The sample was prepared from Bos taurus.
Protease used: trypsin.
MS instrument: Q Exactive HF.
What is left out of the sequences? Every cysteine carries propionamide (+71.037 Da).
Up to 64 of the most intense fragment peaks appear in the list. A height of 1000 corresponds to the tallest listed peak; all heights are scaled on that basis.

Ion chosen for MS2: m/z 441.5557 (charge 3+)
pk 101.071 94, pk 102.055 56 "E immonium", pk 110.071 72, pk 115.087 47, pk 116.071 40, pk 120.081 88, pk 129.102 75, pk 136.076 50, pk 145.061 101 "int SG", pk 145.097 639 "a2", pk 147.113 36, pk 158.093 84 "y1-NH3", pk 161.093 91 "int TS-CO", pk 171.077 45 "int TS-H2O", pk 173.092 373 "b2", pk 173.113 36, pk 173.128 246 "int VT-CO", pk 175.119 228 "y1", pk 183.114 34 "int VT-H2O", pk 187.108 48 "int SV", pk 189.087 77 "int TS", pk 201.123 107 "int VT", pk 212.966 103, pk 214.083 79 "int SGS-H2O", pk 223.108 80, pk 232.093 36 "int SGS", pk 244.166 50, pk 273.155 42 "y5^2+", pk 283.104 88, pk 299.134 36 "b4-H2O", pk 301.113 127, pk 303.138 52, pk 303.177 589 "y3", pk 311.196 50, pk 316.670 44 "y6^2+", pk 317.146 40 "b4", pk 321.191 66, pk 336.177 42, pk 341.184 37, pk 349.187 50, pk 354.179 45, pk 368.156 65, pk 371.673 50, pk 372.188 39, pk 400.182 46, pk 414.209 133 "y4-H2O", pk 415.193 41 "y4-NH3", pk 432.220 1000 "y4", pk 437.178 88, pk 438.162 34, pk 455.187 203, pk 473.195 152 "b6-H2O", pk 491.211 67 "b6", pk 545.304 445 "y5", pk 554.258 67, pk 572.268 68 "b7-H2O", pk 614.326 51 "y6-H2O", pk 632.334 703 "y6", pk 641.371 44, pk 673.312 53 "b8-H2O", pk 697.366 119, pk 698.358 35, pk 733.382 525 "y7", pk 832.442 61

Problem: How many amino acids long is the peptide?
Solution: A total of 14 residues.

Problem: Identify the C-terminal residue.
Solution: Arginine (R)

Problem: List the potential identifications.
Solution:
1. TASGSSVTSLEGAR | 0.99

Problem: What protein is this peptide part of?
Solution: Protein NDRG1 (NDRG1, Q3SYX0), residues 328 to 341.

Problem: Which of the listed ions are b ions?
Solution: b2, b4 and b6.

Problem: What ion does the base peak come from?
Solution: The ion y4 gives the peak at m/z 432.220; it corresponds to the last 4 residues (EGAR), charge 1+.